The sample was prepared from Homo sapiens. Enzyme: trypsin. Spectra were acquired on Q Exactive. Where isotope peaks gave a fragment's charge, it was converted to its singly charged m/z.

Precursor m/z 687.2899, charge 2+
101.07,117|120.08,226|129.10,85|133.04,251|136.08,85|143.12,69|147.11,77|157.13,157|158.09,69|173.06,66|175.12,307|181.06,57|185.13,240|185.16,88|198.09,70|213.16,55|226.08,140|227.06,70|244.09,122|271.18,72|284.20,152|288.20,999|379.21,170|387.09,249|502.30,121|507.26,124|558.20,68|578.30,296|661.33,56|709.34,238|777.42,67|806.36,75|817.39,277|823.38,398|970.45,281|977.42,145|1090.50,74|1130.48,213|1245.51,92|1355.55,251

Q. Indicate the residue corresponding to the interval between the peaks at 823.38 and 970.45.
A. The residue mass of phenylalanine (F) is 147.07, which matches the gap of 147.07.

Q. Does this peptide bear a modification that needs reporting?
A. Yes, this peptide carries carbamidomethylation on C3.

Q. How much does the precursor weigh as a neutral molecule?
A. Result 1372.565 Da; calc: (m/z − 1.00728) × 2.

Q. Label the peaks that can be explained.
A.
175.12,y(1) +R
379.21,y(3) +GF
507.26,y(4) +Q
578.30,y(5) +A
709.34,y(6) +M
823.38,y(7) +N
970.45,y(8) +F
1130.48,y(9) +C[Carbamidomethyl]
1245.51,y(10) +D
244.09,b(2) +QD
158.09,y(1)-NH3
806.36,y(7)-NH3
226.08,b(2)-H2O
227.06,b(2)-NH3
387.09,b(3)-NH3
101.07,a(1)
120.08,imm(F)
133.04,imm(C(cam))

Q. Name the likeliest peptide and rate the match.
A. QDC[Carbamidomethyl]FNMAQGFR [99%]

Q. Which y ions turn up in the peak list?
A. y1, y3, y4, y5, y6, y7, y8, y9 and y10.

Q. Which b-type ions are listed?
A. b2.

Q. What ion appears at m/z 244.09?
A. That peak, m/z 244.09, is b(2): the first 2 residues (QD), charge 1+.

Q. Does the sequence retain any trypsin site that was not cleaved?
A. No.